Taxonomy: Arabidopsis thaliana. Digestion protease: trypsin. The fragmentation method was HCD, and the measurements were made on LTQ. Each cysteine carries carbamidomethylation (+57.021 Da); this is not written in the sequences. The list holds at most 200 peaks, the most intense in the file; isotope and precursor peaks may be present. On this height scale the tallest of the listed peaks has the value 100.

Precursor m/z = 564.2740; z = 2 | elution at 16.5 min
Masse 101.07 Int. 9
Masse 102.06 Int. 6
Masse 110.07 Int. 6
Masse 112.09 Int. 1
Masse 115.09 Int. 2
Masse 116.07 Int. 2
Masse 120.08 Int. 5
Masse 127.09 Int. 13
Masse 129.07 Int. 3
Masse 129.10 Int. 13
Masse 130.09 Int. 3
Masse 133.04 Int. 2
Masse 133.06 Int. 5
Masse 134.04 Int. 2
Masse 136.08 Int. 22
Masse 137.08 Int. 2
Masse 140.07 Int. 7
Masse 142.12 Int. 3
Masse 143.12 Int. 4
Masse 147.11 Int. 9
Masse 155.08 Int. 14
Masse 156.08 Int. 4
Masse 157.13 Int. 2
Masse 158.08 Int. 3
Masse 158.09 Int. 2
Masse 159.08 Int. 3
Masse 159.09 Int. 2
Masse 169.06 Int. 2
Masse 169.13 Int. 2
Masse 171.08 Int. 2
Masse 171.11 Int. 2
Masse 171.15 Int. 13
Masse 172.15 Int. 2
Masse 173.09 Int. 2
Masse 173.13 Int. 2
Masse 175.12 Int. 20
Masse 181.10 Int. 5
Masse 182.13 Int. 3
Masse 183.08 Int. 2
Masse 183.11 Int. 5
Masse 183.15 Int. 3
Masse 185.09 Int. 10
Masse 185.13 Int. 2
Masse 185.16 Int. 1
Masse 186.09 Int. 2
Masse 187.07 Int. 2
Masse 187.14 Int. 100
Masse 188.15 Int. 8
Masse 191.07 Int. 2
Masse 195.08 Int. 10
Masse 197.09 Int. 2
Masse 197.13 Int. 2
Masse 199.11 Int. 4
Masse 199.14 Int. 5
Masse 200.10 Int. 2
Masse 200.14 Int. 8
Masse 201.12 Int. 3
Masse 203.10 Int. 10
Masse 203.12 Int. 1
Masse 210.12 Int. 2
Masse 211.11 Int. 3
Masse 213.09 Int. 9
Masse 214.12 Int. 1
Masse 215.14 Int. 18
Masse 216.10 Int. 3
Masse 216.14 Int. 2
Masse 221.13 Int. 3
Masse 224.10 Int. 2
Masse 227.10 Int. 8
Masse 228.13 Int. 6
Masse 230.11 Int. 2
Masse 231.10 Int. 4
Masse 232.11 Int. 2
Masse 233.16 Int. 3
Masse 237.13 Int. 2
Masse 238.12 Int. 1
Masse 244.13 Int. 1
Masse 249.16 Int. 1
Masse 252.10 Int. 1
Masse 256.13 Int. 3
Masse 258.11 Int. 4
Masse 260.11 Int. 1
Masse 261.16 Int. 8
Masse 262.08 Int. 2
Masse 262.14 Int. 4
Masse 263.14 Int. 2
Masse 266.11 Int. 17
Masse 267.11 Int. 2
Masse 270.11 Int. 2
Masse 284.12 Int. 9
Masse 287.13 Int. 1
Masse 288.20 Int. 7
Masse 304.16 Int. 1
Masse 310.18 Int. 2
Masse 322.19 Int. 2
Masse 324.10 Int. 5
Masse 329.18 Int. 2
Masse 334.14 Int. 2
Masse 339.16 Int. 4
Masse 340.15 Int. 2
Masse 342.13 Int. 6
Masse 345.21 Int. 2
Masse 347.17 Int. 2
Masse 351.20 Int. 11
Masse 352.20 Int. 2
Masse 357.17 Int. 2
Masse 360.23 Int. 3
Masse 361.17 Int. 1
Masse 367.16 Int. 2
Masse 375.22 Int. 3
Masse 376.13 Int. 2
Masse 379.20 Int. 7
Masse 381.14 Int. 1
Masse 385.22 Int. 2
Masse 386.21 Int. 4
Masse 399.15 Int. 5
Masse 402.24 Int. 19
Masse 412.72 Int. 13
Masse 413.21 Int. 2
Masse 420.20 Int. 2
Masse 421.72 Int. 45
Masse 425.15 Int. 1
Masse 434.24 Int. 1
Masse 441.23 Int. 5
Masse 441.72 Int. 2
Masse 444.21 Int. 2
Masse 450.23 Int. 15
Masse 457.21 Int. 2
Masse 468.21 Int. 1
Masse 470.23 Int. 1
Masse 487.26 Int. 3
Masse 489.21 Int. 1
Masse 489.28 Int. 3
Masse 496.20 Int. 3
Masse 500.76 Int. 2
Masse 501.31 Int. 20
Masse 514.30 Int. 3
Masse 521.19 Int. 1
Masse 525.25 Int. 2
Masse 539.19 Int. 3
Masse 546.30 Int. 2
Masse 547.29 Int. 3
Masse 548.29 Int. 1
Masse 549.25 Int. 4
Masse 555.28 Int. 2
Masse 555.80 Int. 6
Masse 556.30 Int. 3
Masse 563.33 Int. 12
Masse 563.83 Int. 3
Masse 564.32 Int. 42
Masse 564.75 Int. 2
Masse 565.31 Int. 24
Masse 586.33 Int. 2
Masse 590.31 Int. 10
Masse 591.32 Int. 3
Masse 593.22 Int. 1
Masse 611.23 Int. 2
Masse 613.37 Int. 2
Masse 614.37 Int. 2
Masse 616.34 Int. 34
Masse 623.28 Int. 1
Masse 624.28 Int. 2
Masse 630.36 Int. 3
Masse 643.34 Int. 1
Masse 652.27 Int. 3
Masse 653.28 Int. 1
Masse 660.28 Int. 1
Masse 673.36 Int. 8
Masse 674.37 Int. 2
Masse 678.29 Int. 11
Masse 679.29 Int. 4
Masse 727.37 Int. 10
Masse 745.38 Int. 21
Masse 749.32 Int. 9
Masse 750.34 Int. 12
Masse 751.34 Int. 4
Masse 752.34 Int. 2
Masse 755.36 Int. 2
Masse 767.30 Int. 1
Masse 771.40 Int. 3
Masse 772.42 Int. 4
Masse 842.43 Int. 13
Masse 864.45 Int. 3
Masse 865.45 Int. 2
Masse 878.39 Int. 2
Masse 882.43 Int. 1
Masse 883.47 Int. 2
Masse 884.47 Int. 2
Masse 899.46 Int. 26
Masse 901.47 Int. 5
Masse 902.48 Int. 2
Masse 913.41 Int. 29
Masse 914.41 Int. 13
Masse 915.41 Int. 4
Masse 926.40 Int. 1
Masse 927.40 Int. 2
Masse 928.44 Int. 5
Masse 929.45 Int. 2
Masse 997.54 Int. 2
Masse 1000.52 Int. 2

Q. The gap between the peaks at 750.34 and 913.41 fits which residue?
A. Here the gap is 163.07, a match for tyrosine (Y) with its residue mass of 163.06.

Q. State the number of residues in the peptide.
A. A total of 9 residues.

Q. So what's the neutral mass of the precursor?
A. That works out to 1126.533 Da: (m/z − 1.00728) × 2.

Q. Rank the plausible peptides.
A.
1. TIYCTNIDK: 99%

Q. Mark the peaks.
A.
a2	187.14
y7	913.41
immonium Y	136.08
b2	215.14
y7 iso1	914.41
y1-H2O	129.10
y6	750.34
y5	590.31
y1	147.11
a2 iso1	188.15
y7 iso2	915.41
y2	262.14
y6 iso1	751.34
y1-NH3	130.09
int YCTN	539.19
y3	375.22
y5 iso1	591.32
b2-H2O	197.13
y7 2+	457.21
immonium C(cam)	133.04
b2 iso1	216.14
int CTN	376.13
int TNI	329.18
immonium Y iso1	137.08
y6 iso2	752.34
y6-NH3 2+	367.16
int TNID	444.21
int CTNI	489.21
y2-H2O	244.13
int YCT	425.15

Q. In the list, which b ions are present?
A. b2.